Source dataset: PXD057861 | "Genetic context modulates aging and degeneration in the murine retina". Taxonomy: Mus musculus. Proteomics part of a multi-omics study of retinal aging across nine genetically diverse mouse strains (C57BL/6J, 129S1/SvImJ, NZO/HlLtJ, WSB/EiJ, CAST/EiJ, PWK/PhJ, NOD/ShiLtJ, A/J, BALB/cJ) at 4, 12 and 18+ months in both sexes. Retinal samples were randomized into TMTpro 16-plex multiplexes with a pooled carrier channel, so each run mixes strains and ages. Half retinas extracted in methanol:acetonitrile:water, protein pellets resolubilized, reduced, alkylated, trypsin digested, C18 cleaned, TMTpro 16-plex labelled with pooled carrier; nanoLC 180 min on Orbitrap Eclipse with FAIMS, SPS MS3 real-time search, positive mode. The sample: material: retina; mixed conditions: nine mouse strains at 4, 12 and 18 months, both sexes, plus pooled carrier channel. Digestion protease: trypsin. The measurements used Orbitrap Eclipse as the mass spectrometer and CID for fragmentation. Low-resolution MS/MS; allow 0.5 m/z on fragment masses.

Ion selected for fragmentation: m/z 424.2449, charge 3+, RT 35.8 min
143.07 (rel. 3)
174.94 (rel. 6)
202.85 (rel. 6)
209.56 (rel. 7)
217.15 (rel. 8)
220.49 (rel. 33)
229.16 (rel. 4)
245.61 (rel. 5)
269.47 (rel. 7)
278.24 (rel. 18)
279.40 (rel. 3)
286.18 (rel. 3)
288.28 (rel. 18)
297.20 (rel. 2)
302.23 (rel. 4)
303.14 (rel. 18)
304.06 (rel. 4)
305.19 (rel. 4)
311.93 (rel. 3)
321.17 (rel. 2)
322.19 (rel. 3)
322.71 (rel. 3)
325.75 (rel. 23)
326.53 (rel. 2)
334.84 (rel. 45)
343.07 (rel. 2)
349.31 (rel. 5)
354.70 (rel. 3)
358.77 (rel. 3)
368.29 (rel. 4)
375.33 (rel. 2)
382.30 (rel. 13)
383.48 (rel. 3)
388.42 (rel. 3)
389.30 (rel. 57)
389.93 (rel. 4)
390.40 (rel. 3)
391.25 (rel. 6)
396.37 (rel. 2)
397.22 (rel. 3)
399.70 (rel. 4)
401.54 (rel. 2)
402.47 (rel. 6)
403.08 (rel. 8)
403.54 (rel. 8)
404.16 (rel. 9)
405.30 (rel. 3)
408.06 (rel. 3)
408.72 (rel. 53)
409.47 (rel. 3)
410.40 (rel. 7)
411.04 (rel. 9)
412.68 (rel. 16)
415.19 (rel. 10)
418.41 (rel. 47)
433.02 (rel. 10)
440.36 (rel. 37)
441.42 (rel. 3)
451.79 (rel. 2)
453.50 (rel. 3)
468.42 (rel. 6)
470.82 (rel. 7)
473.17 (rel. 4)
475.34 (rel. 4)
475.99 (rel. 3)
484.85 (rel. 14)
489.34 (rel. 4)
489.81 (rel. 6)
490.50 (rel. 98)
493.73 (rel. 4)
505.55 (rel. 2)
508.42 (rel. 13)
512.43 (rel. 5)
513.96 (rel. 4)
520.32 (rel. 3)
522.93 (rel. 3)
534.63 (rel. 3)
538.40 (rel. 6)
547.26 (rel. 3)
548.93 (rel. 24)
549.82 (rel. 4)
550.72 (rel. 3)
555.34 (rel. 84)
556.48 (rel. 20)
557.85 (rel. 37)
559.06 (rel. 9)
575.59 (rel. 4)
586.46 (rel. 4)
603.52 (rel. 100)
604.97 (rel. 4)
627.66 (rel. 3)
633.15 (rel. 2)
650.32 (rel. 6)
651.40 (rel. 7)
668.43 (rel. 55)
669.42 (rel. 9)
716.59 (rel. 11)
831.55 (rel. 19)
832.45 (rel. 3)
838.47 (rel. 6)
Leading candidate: [TMTpro]-QGLLDHQR (prob. 99%)
Modifications: a TMTpro tag on the N-terminus | Molecular formula: C48[13C]7H92N16[15N]2O16 | Matched intensity: 55% | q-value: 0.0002 | Protein match: Zinc finger protein 37 (Zfp37, P17141) | Protein positions: 268-275 | Organism: Mus musculus | Measured neutral mass: 1269.713 Da | Order taken from the database: none
Peak annotations: y4^2 278.24 | y2 303.14 | y5-18^2 325.75 | y5^2 334.84 | y6-18^2 382.30 | y7-18^2 411.04 | prec-18^3 418.41 | y3 440.36 | y3+i 441.42 | b6^2 484.85 | b2 490.50 | b7^2 548.93 | y4 555.34 | y4+i 556.48 | b3 603.52 | y5 668.43 | y5+i 669.42 | b4 716.59 | b5 831.55 | b5+i 832.45 | y7 838.47